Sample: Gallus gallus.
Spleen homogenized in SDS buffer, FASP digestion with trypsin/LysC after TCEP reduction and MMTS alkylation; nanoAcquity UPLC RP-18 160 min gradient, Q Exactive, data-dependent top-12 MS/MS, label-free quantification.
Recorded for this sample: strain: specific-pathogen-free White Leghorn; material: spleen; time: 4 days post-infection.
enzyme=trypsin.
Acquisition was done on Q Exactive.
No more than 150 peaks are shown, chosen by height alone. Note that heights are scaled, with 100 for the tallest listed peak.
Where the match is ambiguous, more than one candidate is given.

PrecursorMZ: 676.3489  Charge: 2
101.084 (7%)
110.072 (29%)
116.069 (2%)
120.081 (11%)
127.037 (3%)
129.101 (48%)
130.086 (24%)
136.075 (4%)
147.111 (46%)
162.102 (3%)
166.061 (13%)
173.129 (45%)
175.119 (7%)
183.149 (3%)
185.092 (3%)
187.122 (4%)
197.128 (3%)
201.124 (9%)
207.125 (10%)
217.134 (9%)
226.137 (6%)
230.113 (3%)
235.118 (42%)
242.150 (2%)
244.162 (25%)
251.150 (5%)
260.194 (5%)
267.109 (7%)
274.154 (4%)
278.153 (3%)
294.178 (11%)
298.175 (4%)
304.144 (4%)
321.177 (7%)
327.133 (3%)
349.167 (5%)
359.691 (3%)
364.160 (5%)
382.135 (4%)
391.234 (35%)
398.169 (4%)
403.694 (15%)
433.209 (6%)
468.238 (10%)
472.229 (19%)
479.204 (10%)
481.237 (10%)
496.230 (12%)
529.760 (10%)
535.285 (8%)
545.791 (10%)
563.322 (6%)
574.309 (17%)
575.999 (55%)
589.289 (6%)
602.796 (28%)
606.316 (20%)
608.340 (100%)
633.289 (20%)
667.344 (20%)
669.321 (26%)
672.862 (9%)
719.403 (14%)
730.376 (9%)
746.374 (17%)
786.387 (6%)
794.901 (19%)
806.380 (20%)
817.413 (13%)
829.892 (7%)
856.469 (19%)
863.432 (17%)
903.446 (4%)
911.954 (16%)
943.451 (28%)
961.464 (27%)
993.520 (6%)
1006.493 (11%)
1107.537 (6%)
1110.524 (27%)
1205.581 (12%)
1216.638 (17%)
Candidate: FGGPHHIAGSPFK, 0.99
Elemental formula: C64H90N18O15
Calculated mass: 1350.6833 Da
Organism: Gallus gallus
Marked peaks: y1 147.111, y2 294.178, y3 391.234, y5 535.285, y6 606.316, y7 719.403, y8 856.469, y9 993.520, y10++ 545.791, y11++ 574.309, b5 496.230, b6 633.289, b7 746.374, b8 817.413, b10 961.464, b10++ 481.237, b11++ 529.760, b12 1205.581, y1-H2O 129.101, y1-NH3 130.086, y6-NH3 589.289, b10-H2O 943.451, b10-H2O++ 472.229, parent-H2O++ 667.344, int. IAG 242.150, imm. H 110.072, imm. F 120.081